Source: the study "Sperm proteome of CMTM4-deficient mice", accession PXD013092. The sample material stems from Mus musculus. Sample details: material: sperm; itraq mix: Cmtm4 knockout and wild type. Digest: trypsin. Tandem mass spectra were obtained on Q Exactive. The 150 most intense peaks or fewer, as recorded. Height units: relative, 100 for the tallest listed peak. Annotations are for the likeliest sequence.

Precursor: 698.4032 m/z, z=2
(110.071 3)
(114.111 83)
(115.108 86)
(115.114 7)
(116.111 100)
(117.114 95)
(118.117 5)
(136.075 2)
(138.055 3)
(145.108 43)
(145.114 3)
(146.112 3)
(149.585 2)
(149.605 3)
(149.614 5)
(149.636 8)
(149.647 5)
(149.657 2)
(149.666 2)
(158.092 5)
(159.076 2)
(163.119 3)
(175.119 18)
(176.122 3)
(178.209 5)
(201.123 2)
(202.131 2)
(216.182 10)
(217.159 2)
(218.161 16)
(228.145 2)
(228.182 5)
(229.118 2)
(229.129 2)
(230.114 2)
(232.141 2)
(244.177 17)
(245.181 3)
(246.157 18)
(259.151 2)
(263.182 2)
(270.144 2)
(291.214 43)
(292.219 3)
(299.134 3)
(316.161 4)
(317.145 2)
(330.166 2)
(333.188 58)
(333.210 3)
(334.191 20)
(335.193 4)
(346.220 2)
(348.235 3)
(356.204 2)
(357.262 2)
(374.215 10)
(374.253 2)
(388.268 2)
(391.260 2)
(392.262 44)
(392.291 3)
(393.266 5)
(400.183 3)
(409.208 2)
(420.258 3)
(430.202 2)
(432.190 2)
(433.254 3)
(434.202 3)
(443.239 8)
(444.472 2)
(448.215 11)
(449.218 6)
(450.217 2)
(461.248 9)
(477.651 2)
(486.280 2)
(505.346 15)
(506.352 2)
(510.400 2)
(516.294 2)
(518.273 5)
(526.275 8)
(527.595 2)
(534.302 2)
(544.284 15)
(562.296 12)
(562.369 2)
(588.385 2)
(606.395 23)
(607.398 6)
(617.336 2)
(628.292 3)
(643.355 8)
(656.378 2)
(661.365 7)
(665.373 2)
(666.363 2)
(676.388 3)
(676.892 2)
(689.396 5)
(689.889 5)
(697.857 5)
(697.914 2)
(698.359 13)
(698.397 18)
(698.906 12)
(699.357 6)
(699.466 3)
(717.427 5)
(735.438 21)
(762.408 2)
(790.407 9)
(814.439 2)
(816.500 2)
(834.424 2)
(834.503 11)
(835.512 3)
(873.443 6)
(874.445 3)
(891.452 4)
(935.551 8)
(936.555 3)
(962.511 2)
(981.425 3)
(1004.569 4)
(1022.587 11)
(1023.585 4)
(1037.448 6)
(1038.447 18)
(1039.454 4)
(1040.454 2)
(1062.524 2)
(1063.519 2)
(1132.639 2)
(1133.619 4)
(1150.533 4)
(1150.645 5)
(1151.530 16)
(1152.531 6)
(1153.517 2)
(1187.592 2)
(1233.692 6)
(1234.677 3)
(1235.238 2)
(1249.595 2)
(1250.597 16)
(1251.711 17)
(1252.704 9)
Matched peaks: 291.21 -> y1 +K(itraq4), 392.26 -> y2 +T, 505.35 -> y3 +L, 606.40 -> y4 +T, 735.44 -> y5 +E, 834.50 -> y6 +V, 935.55 -> y7 +T, 1022.59 -> y8 +S, 1150.65 -> y9 +Q, 246.16 -> b1 +(itraq4)-T, 374.22 -> b2 +Q, 461.25 -> b3 +S, 562.30 -> b4 +T, 661.37 -> b5 +V, 790.41 -> b6 +E, 891.45 -> b7 +T, 374.25 -> y2-H2O, 588.39 -> y4-H2O, 717.43 -> y5-H2O, 816.50 -> y6-H2O, 1004.57 -> y8-H2O, 1132.64 -> y9-H2O, 1133.62 -> y9-NH3, 356.20 -> b2-H2O, 443.24 -> b3-H2O, 544.28 -> b4-H2O, 643.36 -> b5-H2O, 873.44 -> b7-H2O, 218.16 -> a1, 346.22 -> a2, 433.25 -> a3, 534.30 -> a4, 762.41 -> a6, 689.40 -> prec-H2O++, 689.89 -> prec-NH3++, 698.40 -> prec++, 201.12 -> internal TV, 229.12 -> internal VE, 299.13 -> internal QST-H2O, 317.15 -> internal QST, 330.17 -> internal TVE, 145.11 -> tag ion, 114.11 -> reporter ion, 115.11 -> reporter ion, 115.11 -> reporter ion, 116.11 -> reporter ion, 117.11 -> reporter ion, 118.12 -> reporter ion iso1, 146.11 -> tag ion iso1, 292.22 -> y1 iso1, 393.27 -> y2 iso1, 506.35 -> y3 iso1, 607.40 -> y4 iso1, 835.51 -> y6 iso1, 874.45 -> b7-H2O iso1, 936.56 -> y7 iso1, 1023.59 -> y8 iso1
Interpretation: (itraq4)-TQSTVETLTK(itraq4)
Conf.: very strong, 99%
PTMs: an iTRAQ 4-plex tag on the N-terminus and an iTRAQ 4-plex tag on K10
Chemical formula: C54[13C]6H106N14[15N]2O21
Calculated mass: 1394.7860 Da
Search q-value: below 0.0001
Protein match: Glycerol kinase 2 (Gk2, Q9WU65)
Residues: 119-128
Taxon: Mus musculus
Measured neutral mass: 1394.792 Da